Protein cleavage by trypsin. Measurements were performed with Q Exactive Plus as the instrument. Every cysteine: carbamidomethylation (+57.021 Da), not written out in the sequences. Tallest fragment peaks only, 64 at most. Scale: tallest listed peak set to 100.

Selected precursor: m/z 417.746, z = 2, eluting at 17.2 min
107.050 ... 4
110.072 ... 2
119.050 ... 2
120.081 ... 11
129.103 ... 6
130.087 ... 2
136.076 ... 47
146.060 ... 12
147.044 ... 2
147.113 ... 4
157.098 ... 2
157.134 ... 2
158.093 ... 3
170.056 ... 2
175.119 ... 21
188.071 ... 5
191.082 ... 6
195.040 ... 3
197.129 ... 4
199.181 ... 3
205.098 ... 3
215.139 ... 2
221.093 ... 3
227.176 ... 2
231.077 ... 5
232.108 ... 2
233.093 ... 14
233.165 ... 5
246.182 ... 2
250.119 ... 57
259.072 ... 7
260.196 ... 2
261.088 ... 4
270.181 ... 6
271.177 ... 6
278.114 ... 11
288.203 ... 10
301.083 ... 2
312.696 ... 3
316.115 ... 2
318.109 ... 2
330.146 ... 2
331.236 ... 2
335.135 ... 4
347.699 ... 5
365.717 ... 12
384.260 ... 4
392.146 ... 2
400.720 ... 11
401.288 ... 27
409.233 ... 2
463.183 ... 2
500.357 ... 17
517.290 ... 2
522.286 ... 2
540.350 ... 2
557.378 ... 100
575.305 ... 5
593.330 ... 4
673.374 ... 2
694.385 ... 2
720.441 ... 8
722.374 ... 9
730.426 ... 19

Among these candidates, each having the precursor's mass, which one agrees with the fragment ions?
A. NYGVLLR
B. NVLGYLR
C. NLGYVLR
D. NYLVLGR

Pick A, NYGVLLR. Number of matched b and y ions: 8 for A, 3 for B, 3 for C and 4 for D.

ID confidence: 99%
Ions assigned: 175.119 = y(1); 288.203 = y(2); 401.288 = y(3); 500.357 = y(4); 557.378 = y(5); 720.441 = y(6); 278.114 = b(2); 335.135 = b(3); 158.093 = y(1)-NH3; 271.177 = y(2)-NH3; 384.260 = y(3)-NH3; 540.350 = y(5)-NH3; 261.088 = b(2)-NH3; 318.109 = b(3)-NH3; 250.119 = a(2); 409.233 = p-NH3++; 129.103 = int GV-CO; 157.098 = int GV; 199.181 = int LL-CO; 221.093 = int YG; 227.176 = int LL; 270.181 = int GVL; 136.076 = Imm-Y